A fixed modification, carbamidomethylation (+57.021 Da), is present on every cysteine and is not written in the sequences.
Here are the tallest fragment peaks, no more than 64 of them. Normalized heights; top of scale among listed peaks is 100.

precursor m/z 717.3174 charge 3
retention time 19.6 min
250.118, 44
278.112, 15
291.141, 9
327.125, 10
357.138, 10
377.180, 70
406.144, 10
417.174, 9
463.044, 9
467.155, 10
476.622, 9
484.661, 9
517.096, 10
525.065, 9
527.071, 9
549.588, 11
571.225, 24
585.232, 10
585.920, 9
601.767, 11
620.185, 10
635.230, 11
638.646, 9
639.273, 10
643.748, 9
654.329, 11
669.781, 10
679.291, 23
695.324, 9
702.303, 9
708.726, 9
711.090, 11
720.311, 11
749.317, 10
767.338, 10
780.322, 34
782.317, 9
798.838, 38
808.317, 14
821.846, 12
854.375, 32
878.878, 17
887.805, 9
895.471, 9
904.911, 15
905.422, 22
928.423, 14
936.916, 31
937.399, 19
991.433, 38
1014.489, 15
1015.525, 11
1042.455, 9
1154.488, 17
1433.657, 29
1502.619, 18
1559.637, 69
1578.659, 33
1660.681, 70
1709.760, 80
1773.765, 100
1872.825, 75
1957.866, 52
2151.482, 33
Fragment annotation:
767.34	y_6
854.38	y_7 +S
991.43	y_8 +H
1154.49	y_9 +Y
1502.62	y_12 +M[+15.9949]NS
1559.64	y_13 +G
780.32	y_13++
1660.68	y_14 +T
1773.77	y_15 +L
1872.83	y_16 +V
936.92	y_16++
278.11	b_2 +NY
377.18	b_3 +V
749.32	b_13++
669.78	y_11-NH3++
821.85	y_14-H2O++
1709.76	y_15-CH4SO
878.88	y_15-NH3++
928.42	y_16-NH3++
250.12	a_2
Top hit: NYVLTGM[+15.9949]NSYHSNPHEDR, 99%
Mods: oxidation on M7 | Chemical formula: C90H132N28O32S | Monoisotopic mass: 2148.9283 Da | Precursor error: +1.0 ppm | Bond coverage: 10 of 17 | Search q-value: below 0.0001 | Observed mass: 2148.930 Da | Order not shown by the fragments: N1-Y2, M7-S9, P14-R18

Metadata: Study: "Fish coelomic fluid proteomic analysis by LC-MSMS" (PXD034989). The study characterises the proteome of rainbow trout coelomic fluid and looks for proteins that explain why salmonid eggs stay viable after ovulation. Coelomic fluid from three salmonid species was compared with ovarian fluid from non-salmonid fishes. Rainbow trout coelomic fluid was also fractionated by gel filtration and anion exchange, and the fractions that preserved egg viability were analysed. Proteins were digested with trypsin. MS instrument: timsTOF Pro.